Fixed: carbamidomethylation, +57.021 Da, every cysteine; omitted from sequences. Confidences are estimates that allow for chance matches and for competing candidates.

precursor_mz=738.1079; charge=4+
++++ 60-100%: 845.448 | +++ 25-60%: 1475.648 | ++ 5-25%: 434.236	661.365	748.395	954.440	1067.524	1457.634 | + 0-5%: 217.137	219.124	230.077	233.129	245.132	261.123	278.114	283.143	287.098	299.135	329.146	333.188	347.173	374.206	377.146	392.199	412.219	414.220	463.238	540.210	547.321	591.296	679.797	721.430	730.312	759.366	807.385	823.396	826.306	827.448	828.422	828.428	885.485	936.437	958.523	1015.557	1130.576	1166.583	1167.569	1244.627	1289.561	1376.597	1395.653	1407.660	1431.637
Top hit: LMFAQFSELVNDFYNN[Deamidated]GLPSNLTASR
Match confidence: fairly confident, 95%
Modifications: deamidation on N16; Theoretical neutral mass: 2948.4015 Da; Share of listed intensity explained: 68%; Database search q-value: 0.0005; Stretches of unproven order: L1-M2, F6-E8, N11-D12, F13-Y14, A24-R26
Labelled peaks: a2+ 217.137, internal-ND 230.077, b2+ 245.132, internal-YN 278.114, internal-NN[Deamidated]G 287.098, internal-PSN 299.135, internal-VND 329.146, y3+ 333.188, internal-FAQ 347.173, internal-NDF 377.146, b3+ 392.199, internal-LPSN 412.219, y8-H2O++ 414.220, y4+ 434.236, b4+ 463.238, internal-NDFY 540.210, y5+ 547.321, b5+ 591.296, y6+ 661.365, y7+ 748.395, b7-H2O+ 807.385, y8-NH3+ 828.422, y8+ 845.448, b8-H2O+ 936.437, b8+ 954.440, y9+ 958.523, y10+ 1015.557, b9+ 1067.524, y11+ 1130.576, b10+ 1166.583, y12+ 1244.627, b12+ 1395.653

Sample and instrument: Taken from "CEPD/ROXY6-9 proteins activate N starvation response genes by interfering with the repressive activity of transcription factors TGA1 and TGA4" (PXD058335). Material from Arabidopsis thaliana was analysed. Protease used: trypsin. Data acquired on Q Exactive HF. Peaks come from MaxQuant's processed lists, in which most multiply charged fragments are given as 1+.